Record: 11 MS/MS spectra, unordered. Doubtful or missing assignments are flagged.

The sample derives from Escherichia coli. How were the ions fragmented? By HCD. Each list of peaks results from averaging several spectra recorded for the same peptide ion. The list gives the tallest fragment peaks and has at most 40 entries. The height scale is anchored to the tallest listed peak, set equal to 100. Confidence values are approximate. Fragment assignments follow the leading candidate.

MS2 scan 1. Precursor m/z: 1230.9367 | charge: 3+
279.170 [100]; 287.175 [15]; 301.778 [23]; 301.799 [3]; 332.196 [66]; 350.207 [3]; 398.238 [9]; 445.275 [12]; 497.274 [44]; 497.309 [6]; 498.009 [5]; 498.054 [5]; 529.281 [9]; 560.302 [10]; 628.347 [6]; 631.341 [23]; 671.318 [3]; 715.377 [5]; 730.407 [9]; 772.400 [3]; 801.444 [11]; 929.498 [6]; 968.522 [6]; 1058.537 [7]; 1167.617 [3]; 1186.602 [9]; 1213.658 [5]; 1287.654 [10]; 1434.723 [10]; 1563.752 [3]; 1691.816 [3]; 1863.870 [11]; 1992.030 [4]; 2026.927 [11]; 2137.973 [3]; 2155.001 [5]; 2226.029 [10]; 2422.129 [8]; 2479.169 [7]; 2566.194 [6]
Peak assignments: y(3) (332.196), y(4) (445.275), y(5) (560.302), y(6) (631.341), y(7) (730.407), y(8) (801.444), y(9) (929.498), y(10) (1058.537), y(12) (1186.602), y(13) (1287.654), y(14) (1434.723), y(15) (1563.752), y(16) (1691.816), y(18) (1863.870), y(19) (2026.927), y(20)-NH3 (2137.973), y(20) (2155.001), y(21) (2226.029), y(23) (2422.129), y(24) (2479.169)
Best candidate: E[-18.0106]DIKVAVVGAM[+15.9949]TGPVAQYGDQEFTGAEQAVADINAK
Est. probability: 0.99
Competing matches: none close
Modifications: cyclisation to pyroglutamate on E1 and oxidation on M11
Monoisotopic mass: 3689.7883 Da

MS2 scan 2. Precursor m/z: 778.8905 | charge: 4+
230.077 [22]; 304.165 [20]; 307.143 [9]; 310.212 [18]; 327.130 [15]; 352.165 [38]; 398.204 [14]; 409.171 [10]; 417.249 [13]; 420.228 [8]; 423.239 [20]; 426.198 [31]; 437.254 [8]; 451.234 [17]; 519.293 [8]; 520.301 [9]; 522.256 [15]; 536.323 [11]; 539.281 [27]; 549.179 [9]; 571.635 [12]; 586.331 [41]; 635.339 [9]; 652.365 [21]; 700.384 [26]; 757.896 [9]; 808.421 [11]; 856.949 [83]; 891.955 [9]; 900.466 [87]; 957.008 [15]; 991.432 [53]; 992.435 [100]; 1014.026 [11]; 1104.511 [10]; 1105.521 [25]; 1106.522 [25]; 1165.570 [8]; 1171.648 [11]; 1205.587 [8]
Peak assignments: b(2) (230.077), int. PVL (310.212), b(3) (327.130), a(4) (398.204), b(4)-NH3 (409.171), b(4) (426.198), b(5)-NH3 (522.256), b(5) (539.281), y(15)(3+) (571.635), y(10)(2+) (586.331), b(6)-NH3 (635.339), b(6) (652.365), y(12)(2+) (700.384), y(13)(2+) (757.896), y(14)(2+) (808.421), y(15)(2+) (856.949), y(16)-NH3(2+) (891.955), y(16)(2+) (900.466), y(17)(2+) (957.008), y(18)(2+) (1014.026), y(21)(2+) (1165.570), y(10) (1171.648)
Best candidate: DNPVLIMGDMNISPTDLDIGIGEENRKR
Est. probability: 0.99
Competing matches: none close
Modifications: none
Monoisotopic mass: 3111.5329 Da

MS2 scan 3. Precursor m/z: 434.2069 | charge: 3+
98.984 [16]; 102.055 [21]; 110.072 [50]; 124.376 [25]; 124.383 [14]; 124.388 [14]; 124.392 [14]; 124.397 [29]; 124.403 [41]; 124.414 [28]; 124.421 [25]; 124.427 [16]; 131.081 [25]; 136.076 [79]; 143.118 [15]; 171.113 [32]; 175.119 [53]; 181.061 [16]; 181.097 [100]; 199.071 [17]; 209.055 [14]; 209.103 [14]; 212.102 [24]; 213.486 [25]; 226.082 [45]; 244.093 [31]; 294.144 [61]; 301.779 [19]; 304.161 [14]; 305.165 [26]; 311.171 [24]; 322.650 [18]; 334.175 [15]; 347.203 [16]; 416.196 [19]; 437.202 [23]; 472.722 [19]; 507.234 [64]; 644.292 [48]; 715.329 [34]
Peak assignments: a(1) (102.055), immonium H (110.072), y(1) (175.119), b(2)-H2O (226.082), b(2) (244.093), y(5)(2+) (322.650), y(3) (347.203), y(8)(2+) (437.202), y(9)(2+) (472.722), y(4) (507.234), y(5) (644.292), y(6) (715.329)
Best candidate: ENIASAAHC[+57.0215]ATR
Est. probability: 0.99
Competing matches: none close
Modifications: carbamidomethylation on C9
Monoisotopic mass: 1299.5990 Da

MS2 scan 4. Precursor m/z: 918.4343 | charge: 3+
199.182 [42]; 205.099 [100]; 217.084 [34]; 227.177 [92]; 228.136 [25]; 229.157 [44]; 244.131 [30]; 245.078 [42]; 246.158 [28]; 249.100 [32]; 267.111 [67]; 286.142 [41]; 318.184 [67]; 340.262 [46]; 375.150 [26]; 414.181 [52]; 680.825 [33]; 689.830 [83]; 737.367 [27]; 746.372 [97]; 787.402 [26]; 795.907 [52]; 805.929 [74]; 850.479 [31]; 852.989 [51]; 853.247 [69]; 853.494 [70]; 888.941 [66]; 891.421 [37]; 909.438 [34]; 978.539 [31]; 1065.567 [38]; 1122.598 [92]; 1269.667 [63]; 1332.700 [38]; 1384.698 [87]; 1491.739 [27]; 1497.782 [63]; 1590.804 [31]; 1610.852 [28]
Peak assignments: y(1) (205.099), int. TD (217.084), int. TAA (244.131), int. DE (245.078), b(2)-H2O (249.100), b(2) (267.111), int. VAD (286.142), y(2) (318.184), b(3) (414.181), b(12)-H2O(2+) (680.825), b(12)(2+) (689.830), b(13)-H2O(2+) (737.367), b(6) (746.372), b(14)-NH3(2+) (787.402), b(14)(2+) (795.907), b(16)(2+) (888.941), b(7)-H2O (891.421), b(7) (909.438), b(13) (1491.739), b(14) (1590.804)
Best candidate: EHFFGKYPETAALVADWTDEQIW
Est. probability: 0.90
Competing matches: none close
Modifications: none
Monoisotopic mass: 2752.2809 Da

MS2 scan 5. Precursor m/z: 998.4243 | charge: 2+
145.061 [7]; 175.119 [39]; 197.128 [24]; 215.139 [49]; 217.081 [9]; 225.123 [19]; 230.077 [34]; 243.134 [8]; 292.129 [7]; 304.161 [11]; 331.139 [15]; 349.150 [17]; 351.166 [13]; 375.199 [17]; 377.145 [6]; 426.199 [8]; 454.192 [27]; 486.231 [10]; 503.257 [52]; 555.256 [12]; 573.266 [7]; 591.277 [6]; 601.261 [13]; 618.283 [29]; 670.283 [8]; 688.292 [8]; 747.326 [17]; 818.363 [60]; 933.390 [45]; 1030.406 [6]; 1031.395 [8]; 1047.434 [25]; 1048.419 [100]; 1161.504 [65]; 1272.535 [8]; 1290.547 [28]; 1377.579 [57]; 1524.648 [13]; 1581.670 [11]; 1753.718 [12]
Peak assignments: y(1) (175.119), a(2) (215.139), int. SE (217.081), b(2)-H2O (225.123), int. GN[+0.9840]G (230.077), b(2) (243.134), int. GFS (292.129), y(2) (304.161), y(3) (375.199), int. GN[+0.9840]GF (377.145), b(5)-H2O (454.192), y(4)-NH3 (486.231), y(4) (503.257), b(6)-H2O (601.261), y(5) (618.283), b(7)-H2O (688.292), y(6) (747.326), y(7) (818.363), y(8) (933.390), y(9)-H2O (1030.406), y(9)-NH3 (1031.395), y(9) (1048.419), y(10) (1161.504), y(11)-H2O (1272.535), y(11) (1290.547), y(12) (1377.579), y(13) (1524.648), y(14) (1581.670), y(16) (1753.718)
Best candidate: EIGN[+0.9840]GFSELN[+0.9840]DAEDQAER
Est. probability: 0.99
Competing matches: none close
Modifications: deamidation on N4 and deamidation on N10
Monoisotopic mass: 1994.8341 Da

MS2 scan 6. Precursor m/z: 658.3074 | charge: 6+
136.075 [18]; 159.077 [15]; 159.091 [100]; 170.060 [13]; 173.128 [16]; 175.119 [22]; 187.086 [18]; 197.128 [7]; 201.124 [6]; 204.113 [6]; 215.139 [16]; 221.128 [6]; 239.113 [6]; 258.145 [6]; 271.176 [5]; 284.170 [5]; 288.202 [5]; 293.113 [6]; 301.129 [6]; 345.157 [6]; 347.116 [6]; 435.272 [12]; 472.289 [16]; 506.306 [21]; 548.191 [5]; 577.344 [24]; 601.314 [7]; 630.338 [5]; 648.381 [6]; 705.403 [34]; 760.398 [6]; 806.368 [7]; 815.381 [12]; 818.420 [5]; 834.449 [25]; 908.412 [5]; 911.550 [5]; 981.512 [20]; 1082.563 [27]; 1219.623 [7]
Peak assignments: immonium Y (136.075), int. SA (159.077), immonium W (159.091), int. SL-CO (173.128), y(1) (175.119), int. SL (201.124), int. HT (239.113), y(2)-NH3 (271.176), y(2) (288.202), int. YH (301.129), int. SAW (345.157), int. WC[+57.0215] (347.116), y(3) (435.272), y(4) (506.306), int. C[+57.0215]SYH (548.191), y(5) (577.344), y(11)-H2O(2+) (601.314), y(6) (648.381), y(7) (705.403), y(14)-H2O(2+) (806.368), y(14)(2+) (815.381), y(8) (834.449), y(15)(2+) (908.412), y(9) (981.512), y(10) (1082.563), y(11) (1219.623)
Best candidate: EQMNLELYSSLLYQQMSAWC[+57.0215]SYHTFEGAAAFLR
Est. probability: 0.90
Competing matches: none close
Modifications: carbamidomethylation on C20
Monoisotopic mass: 3943.8008 Da

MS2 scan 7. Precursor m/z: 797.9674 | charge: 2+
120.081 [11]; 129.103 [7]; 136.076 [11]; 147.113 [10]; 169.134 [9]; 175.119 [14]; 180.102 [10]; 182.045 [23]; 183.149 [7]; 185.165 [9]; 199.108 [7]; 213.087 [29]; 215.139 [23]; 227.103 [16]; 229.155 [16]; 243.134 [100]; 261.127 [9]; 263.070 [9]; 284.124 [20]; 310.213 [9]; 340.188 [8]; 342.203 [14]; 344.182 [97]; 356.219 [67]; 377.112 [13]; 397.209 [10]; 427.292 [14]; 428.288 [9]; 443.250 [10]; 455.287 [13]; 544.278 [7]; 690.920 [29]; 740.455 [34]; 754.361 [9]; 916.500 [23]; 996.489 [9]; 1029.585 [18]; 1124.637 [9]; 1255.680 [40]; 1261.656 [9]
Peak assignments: y(1) (175.119), y(3)-NH3 (427.292), y(13)(2+) (690.920), y(14)(2+) (740.455)
Best candidate: DVPVILGGIEASLRR
Est. probability: 0.60
Competing matches: other (confidence 0.40)

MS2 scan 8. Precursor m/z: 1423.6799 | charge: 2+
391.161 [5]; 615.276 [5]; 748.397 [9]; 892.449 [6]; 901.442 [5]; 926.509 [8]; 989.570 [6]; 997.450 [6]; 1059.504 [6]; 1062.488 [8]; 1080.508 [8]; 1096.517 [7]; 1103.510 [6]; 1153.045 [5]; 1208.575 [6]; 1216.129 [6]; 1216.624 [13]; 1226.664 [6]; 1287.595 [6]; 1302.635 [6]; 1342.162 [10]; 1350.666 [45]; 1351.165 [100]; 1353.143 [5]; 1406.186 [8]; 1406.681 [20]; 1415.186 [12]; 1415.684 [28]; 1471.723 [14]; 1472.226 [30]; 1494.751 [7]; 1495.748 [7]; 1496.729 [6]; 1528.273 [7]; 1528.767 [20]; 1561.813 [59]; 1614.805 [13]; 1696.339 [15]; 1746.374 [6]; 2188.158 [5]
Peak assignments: y(7) (748.397), y(9) (892.449), b(20)-H2O(2+) (997.450), y(21)-NH3(2+) (1059.504), b(11)-CH4SO (1080.508), y(24)-NH3(2+) (1216.129), y(24)-NH3(2+) isotope (1216.624), y(12)-NH3 (1226.664), b(27)-NH3(2+) (1342.162), b(27)(2+) (1350.666), b(27)(2+) isotope (1351.165), precursor-NH3(2+) (1415.186), precursor-NH3(2+) isotope (1415.684), y(15) (1494.751), y(15) isotope (1495.748), y(15) 2nd isotope (1496.729), y(16)-NH3 (1614.805)
Best candidate: EPGDTVLGM[+15.9949]N[+0.9840]LAHGGHLTHGSPVNFSGK
Est. probability: 0.60
Competing matches: other (confidence 0.40)

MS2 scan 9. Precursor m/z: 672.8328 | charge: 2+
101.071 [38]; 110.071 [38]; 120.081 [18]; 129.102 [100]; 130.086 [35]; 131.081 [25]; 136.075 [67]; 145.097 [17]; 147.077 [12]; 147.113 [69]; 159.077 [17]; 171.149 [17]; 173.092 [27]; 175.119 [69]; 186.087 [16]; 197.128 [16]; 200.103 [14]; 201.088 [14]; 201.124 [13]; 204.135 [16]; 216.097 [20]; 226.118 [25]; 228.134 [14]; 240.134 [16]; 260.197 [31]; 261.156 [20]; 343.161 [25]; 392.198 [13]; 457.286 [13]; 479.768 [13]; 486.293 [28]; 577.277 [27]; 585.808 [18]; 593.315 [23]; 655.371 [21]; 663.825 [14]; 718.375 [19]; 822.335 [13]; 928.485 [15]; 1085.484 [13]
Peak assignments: immonium H (110.071), y(1)-H2O (129.102), y(1)-NH3 (130.086), immonium Y (136.075), y(1) (147.113), b(2)-H2O (240.134), y(2) (260.197), y(4) (486.293), precursor-H2O(2+) (663.825), b(8) (1085.484)
Best candidate: EKWHYDPELK
Est. probability: 0.90
Competing matches: none close
Modifications: none
Monoisotopic mass: 1343.6510 Da

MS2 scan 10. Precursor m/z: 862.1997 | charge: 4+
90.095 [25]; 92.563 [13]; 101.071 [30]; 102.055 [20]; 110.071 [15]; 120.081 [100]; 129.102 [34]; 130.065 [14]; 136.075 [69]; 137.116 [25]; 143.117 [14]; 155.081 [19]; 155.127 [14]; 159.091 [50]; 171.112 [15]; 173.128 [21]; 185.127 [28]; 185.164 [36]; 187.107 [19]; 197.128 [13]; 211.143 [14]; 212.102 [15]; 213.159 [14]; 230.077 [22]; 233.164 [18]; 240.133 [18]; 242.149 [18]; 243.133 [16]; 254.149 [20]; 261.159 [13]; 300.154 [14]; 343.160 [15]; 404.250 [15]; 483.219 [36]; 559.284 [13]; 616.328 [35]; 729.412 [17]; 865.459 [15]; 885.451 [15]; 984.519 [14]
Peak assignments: immonium Q (101.071), a(1) (102.055), immonium F (120.081), y(1)-H2O (129.102), int. PGV (254.149), y(6)-NH3(2+) (300.154), int. NDL (343.160), y(4) (404.250), int. PGVND (483.219), y(6) (616.328), y(7) (729.412)
Best candidate: EASTDEPGVNDLFTVGTVASILQMLKLPDGTVK
Est. probability: 0.60
Competing matches: other (confidence 0.40)

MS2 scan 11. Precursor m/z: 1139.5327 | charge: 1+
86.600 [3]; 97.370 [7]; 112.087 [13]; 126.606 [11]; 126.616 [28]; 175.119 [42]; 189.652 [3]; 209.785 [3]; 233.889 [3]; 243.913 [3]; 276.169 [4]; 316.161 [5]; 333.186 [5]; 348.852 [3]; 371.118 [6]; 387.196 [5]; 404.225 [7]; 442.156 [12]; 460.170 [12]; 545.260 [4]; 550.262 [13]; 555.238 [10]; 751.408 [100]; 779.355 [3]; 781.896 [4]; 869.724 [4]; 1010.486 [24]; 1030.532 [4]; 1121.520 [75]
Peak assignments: immonium R-NH3 (112.087), y(1) (175.119), y(2) (276.169), y(3) (333.186), y(4) (404.225), b(5)-H2O (442.156), b(5) (460.170), y(5)-NH3 (550.262), b(6)-H2O (555.238), y(7) (751.408), y(10) (1010.486), precursor-H2O (1121.520)
Best candidate: EGSDAIYAGTR
Est. probability: 0.99
Competing matches: none close
Modifications: none
Monoisotopic mass: 1138.5255 Da